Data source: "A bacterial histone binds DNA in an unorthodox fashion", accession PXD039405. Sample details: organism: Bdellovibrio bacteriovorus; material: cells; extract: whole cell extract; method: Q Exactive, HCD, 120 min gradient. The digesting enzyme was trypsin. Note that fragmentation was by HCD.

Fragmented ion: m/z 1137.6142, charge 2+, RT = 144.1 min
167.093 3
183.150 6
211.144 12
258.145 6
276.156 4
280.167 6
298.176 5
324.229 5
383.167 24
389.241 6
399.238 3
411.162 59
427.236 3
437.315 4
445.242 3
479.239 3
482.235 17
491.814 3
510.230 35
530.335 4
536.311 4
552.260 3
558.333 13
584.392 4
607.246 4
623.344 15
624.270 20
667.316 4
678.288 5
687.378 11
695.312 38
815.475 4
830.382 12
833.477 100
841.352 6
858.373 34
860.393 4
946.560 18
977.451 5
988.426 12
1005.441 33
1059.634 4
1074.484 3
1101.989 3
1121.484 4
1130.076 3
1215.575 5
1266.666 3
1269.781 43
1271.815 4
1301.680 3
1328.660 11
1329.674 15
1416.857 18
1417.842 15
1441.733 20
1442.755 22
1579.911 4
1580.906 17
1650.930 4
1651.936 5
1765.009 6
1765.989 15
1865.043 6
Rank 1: DTGHVNAYFPLLIPLSFLEK [almost certain]
Modifications: none
Precursor error: +1.9 ppm
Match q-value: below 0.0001
From protein: Proline--tRNA ligase (proS, Q6MIW2)
Protein positions: 60-79
Taxon: Bdellovibrio bacteriovorus
Identified fragments:
167.093 3 unknown
183.150 6 internal-PL-28
211.144 12 internal-PL
258.145 6 y2-18
276.156 4 y2
280.167 6 internal-PLS-18
298.176 5 internal-PLS
324.229 5 internal-PLL
383.167 24 a4
389.241 6 y3
399.238 3 unknown
411.162 59 b4
427.236 3 unknown
437.315 4 internal-PLLI
445.242 3 internal-PLSF
479.239 3 unknown
482.235 17 a5
491.814 3 unknown
510.230 35 b5
530.335 4 unknown
536.311 4 y4
552.260 3 unknown
558.333 13 unknown
584.392 4 unknown
607.246 4 b6-17
623.344 15 y5
624.270 20 b6
667.316 4 a7
678.288 5 b7-17
687.378 11 unknown
695.312 38 b7
815.475 4 y7-18
830.382 12 a8
833.477 100 y7
841.352 6 b8-17
858.373 34 b8
860.393 4 unknown
946.560 18 y8
977.451 5 a9
988.426 12 b9-17
1005.441 33 b9
1059.634 4 y9
1074.484 3 unknown
1101.989 3 unknown
1121.484 4 unknown
1130.076 3 unknown
1215.575 5 b11
1266.666 3 unknown
1269.781 43 y11
1271.815 4 unknown
1301.680 3 unknown
1328.660 11 b12
1329.674 15 b12+i
1416.857 18 y12
1417.842 15 unknown
1441.733 20 b13
1442.755 22 unknown
1579.911 4 y13
1580.906 17 unknown
1650.930 4 y14
1651.936 5 y14+i
1765.009 6 y15
1765.989 15 unknown
1865.043 6 unknown